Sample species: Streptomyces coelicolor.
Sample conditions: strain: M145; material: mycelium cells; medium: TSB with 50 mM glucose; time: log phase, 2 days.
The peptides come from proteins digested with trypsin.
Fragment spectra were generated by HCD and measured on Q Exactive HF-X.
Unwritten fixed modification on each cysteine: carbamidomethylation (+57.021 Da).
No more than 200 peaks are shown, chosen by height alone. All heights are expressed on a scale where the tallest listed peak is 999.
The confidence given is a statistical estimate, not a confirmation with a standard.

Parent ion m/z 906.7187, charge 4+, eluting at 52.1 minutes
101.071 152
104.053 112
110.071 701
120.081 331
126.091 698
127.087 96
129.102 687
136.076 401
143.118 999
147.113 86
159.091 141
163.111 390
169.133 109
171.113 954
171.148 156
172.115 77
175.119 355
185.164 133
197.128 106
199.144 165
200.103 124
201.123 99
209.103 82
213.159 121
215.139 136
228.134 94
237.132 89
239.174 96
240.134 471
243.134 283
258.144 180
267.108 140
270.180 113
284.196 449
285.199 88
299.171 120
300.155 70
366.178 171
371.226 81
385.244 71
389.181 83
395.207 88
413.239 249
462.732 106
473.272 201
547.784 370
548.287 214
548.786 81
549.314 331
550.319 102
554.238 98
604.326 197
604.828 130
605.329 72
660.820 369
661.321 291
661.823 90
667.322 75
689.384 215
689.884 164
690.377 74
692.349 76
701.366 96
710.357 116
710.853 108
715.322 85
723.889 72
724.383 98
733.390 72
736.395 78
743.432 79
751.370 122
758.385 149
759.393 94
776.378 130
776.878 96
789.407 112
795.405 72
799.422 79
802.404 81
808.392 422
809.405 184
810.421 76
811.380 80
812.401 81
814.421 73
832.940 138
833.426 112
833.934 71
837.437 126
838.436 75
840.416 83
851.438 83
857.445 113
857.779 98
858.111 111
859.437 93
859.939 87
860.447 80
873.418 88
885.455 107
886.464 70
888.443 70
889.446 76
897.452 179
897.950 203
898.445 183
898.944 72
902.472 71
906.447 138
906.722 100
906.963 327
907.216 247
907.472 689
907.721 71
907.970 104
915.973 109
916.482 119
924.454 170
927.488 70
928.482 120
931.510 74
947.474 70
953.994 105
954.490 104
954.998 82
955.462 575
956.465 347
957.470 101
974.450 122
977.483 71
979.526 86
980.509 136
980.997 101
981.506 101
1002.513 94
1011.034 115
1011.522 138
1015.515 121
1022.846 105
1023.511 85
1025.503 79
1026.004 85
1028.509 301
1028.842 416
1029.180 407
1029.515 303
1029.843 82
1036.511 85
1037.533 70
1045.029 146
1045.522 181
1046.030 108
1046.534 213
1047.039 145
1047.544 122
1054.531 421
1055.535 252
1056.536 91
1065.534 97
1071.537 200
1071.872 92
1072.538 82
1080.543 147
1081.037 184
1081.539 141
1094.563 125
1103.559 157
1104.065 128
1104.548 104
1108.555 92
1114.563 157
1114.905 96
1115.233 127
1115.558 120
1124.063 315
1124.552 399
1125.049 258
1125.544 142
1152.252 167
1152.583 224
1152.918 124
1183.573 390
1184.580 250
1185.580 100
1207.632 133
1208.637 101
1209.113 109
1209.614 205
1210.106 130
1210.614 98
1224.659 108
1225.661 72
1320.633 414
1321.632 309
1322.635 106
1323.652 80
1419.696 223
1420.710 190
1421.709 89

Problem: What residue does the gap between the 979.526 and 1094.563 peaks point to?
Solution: They sit 115.037 apart, and that matches aspartate (D) (residue mass 115.027).

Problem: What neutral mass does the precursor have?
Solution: First m/z − 1.00728, then × 4: 3622.846 Da.

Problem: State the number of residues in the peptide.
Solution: 32 residues.

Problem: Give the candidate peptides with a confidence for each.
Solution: AVIEKPFGHDLK[Acetyl]SAEELNAIVHEVFGSDQVFR
Confidence: 99%

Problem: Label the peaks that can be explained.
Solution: imm Q (101.07) | imm H (110.07) | imm F (120.08) | imm K(ac)-NH3 (126.09) | a2 (143.12) | b2 (171.11) | b2 isotope (172.12) | y1 (175.12) | internal VI-CO (185.16) | internal VI (213.16) | internal IE-CO (215.14) | internal LN (228.13) | internal EK-H2O (240.13) | internal IE (243.13) | internal EK (258.14) | internal HE (267.11) | b3 (284.20) | b3 isotope (285.20) | internal LNA (299.17) | internal HDL (366.18) | internal IEK (371.23) | a4 (385.24) | b4 (413.24) | b10++ (547.78) | b10++ isotope (548.29) | b10++ 2nd isotope (548.79) | y4 (549.31) | y4 isotope (550.32) | internal PFGHD (554.24) | b11++ (604.33) | b11++ isotope (604.83) | b11++ 2nd isotope (605.33) | y11++ (660.82) | y11++ isotope (661.32) | y11++ 2nd isotope (661.82) | internal PFGHDL (667.32) | b12++ (689.38) | b12++ isotope (689.88) | y12++ (710.36) | y12++ isotope (710.85) | b13-H2O++ (723.89) | b13-NH3++ (724.38) | y6 (751.37) | y13-NH3++ (758.39) | y14++ (802.40) | y7 (808.39) | b22+++ (814.42) | b15++ (832.94) | b23+++ (857.45) | b23+++ isotope (857.78) | b23+++ 2nd isotope (858.11) | y15++ (859.44) | y15++ isotope (859.94) | y15++ 2nd isotope (860.45) | b16-H2O++ (888.44) | b16++ (897.45) | b16++ isotope (897.95) | b16++ 2nd isotope (898.45) | b16++ 3rd isotope (898.94) | precursor-NH3++++ (902.47) | precursor++++ (906.72) | y16++ (915.97) | y16++ isotope (916.48) | b17++ (953.99) | b17++ isotope (954.49) | b17++ 2nd isotope (955.00) | y8 (955.46) | y8 isotope (956.47) | y8 2nd isotope (957.47) | b9 (979.53) | y17++ (980.51) | b18-NH3++ (1002.51) | b18++ (1011.03) | y27+++ (1028.51) | y27+++ isotope (1028.84) | y27+++ 2nd isotope (1029.18) | y27+++ 3rd isotope (1029.52) | y9-H2O (1036.51) | b19-H2O++ (1037.53) | y18++ (1045.03) | b19++ (1046.53) | b19++ isotope (1047.04) | b19++ 2nd isotope (1047.54) | y9 (1054.53) | y9 isotope (1055.54) | y9 2nd isotope (1056.54) | y19-H2O++ (1071.54) | y19++ (1080.54) | y19++ isotope (1081.04) | y19++ 2nd isotope (1081.54) | b10 (1094.56) | y20++ (1124.06) | y10 (1183.57) | y10 isotope (1184.58) | y10 2nd isotope (1185.58) | b11 (1207.63) | b11 isotope (1208.64) | y21++ (1209.11) | y21++ isotope (1209.61) | y21++ 2nd isotope (1210.11) | y21++ 3rd isotope (1210.61) | y11 (1320.63) | y11 isotope (1321.63) | y11 2nd isotope (1322.64) | y12 (1419.70) | y12 isotope (1420.71) | y12 2nd isotope (1421.71)

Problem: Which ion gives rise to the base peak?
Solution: That's a2 at m/z 143.118, in other words the first 2 residues (AV), charge 1+, minus CO.

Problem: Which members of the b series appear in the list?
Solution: b2, b3, b4, b9, b10, b11, b12, b15, b16, b17, b18, b19, b22 and b23.

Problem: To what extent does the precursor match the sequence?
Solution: By calculation the m/z is 906.7178, which means an error of +1.0 ppm.

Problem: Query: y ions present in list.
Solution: y1, y4, y6, y7, y8, y9, y10, y11, y12, y14, y15, y16, y17, y18, y19, y20, y21 and y27.